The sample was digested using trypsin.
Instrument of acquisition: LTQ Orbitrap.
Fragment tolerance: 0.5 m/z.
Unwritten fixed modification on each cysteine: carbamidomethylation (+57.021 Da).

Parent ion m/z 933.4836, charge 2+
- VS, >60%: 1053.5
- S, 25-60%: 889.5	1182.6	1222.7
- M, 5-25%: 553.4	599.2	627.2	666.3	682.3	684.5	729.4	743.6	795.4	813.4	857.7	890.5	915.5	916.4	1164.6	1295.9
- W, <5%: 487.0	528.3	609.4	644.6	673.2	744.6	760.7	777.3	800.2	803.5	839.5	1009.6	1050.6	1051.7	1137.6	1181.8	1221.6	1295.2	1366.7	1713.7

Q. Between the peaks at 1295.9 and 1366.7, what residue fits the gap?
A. The gap comes to 70.8. The residue that fits is alanine (A), residue mass 71.0.

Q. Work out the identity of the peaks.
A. b6-H2O = 553.4, b7-H2O = 666.3, b7 = 684.5, y6 = 729.4, b8-H2O = 795.4, b8 = 813.4, y7-H2O = 839.5, b10 = 1009.6, y9 = 1053.5, b11 = 1137.6, y10-H2O = 1164.6, y10 = 1182.6, y11 = 1295.9, y12 = 1366.7, b16 = 1713.7

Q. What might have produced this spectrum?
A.
#1 LTVADALEPVQFEDGQK(+6): 99%

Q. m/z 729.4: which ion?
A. Assignment for m/z 729.4: y6, i.e. the last 6 residues (FEDGQK), charge 1+.

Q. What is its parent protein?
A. cAMP-dependent protein kinase type I-alpha regulatory subunit (Prkar1a, Q9DBC7), residues 265 to 281.

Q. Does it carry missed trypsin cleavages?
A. None present.

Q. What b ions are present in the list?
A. b7, b8, b10, b11 and b16.